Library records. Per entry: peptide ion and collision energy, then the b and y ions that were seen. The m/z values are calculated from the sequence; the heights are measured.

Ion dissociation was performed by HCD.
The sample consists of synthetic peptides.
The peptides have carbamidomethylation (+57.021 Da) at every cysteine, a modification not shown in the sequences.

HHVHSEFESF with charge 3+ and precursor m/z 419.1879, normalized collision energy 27
166.086 999 y1
253.118 270 y2
256.130 40 b4 2+
275.125 90 b2
299.646 70 b5 2+
364.167 410 b6 2+
374.194 70 b3
437.701 290 b7 2+
502.223 270 b8 2+
511.252 90 b4
545.739 140 b9 2+
598.284 30 b5
727.327 110 b6
874.395 40 b7

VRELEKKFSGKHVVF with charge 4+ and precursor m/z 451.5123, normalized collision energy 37
166.086 999 y1
256.177 92 b2
265.155 55 y2
385.219 166 b3
442.272 296 b7 2+
480.609 92 b12 3+
498.303 278 b4
513.632 111 b13 3+
515.806 259 b8 2+
559.322 111 b9 2+
587.833 74 b10 2+
627.346 462 b5
651.880 240 b11 2+
720.410 55 b12 2+
755.441 574 b6
883.536 74 b7

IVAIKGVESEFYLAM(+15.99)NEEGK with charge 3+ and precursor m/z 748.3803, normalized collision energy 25
147.113 30 y1
204.134 190 y2
213.160 190 b2
284.197 90 b3
333.177 90 y3
362.153 20 y6 2+
397.281 50 b4
397.671 90 y7 2+
454.213 180 y8 2+
462.219 40 y4
513.795 140 b10 2+
525.376 20 b5
535.745 170 y9 2+
576.262 170 y5
587.329 210 b11 2+
609.279 80 y10 2+
668.861 200 b12 2+
681.466 40 b7
723.298 370 y6
725.403 80 b13 2+
760.922 40 b14 2+
794.335 999 y7
810.508 60 b8
897.540 20 b9
907.419 589 y8
923.930 30 y16 2+
955.982 40 b17 2+
980.472 20 y17 2+
1015.991 220 y18 2+
1020.503 20 b18 2+
1026.583 370 b10
1065.525 20 y19 2+
1070.482 280 y9
1173.651 410 b11
1217.551 60 y10
1336.715 180 b12
1449.799 50 b13
1520.836 10 b14

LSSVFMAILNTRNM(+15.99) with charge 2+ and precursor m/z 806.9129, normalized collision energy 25
166.053 50 y1
201.123 20 b2
280.096 30 y2
288.155 20 b3
436.197 40 y3
534.292 20 b5
537.245 70 y4
651.288 110 y5
665.333 20 b6
736.370 60 b7
750.371 999 y13 2+
764.372 240 y6
849.454 40 b8
877.456 180 y7
948.493 200 y8
962.538 20 b9
1079.534 140 y9
1226.602 140 y10
1333.730 20 b12

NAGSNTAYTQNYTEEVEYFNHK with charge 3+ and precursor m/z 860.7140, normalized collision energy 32
147.113 50 y1
186.087 999 b2
243.109 330 b3
284.172 240 y2
330.141 150 b4
398.215 360 y3
419.198 40 y6 2+
444.184 40 b5
533.254 60 y8 2+
545.283 370 y4
616.269 70 b7
648.299 130 y10 2+
708.346 599 y5
729.830 70 y11 2+
837.389 869 y6
850.881 130 y13 2+
901.405 370 y14 2+
936.457 529 y7
982.937 290 y15 2+
1018.455 180 y16 2+
1065.500 559 y8
1068.979 120 y17 2+
1122.481 50 b11
1194.543 549 y9
1198.027 120 y20 2+
1295.590 839 y10
1458.654 300 y11
1572.697 270 y12

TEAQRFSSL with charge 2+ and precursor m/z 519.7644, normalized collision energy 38
132.102 210 y1
219.134 150 y2
231.098 360 b2
302.135 20 b3
586.294 90 b5
609.336 130 y5
737.394 200 y6
808.431 999 y7
820.395 50 b7
937.474 120 y8